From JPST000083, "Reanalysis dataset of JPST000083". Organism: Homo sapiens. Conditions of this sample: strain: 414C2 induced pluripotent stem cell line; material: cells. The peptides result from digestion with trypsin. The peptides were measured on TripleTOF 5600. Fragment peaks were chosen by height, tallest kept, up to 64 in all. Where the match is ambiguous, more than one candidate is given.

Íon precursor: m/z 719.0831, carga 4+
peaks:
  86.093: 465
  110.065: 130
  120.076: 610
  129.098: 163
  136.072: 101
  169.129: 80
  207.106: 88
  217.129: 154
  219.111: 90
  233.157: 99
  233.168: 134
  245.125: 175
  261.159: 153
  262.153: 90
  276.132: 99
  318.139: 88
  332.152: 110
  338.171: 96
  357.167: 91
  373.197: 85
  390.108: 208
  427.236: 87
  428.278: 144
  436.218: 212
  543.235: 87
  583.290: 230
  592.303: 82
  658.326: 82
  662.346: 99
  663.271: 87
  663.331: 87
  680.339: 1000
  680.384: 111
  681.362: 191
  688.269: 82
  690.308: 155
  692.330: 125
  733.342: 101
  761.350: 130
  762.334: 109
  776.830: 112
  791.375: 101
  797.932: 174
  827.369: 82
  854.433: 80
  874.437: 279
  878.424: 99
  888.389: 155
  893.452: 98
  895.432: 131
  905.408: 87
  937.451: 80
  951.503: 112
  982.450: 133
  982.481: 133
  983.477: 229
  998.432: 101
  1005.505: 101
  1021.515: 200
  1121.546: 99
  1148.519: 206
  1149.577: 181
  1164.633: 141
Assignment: FLENFC[Carbamidomethyl]HSLQC[Carbamidomethyl]DNLLSSQPFSSSR
P(correct): 90%
PTMs: carbamidomethylation on C6 and carbamidomethylation on C11; Calculated mass: 2872.2909 Da; Mass error: +4.3 ppm; Observed mass: 2872.303 Da; Stretches of unproven order: F1-L2, E3-L9, Q10-L15, S17-Q18, S23-R24
Interpreted peaks: 86.09 L/I immonium, 233.17 a2, 245.13 y2-NH3, 261.16 b2, 262.15 y2, 332.15 y3-NH3, 390.11 internal C[Carbamidomethyl]DN, 436.22 y4, 583.29 y5, 680.34 y6, 791.38 y7-NH3, 895.43 y8, 982.45 y9, 1148.52 b9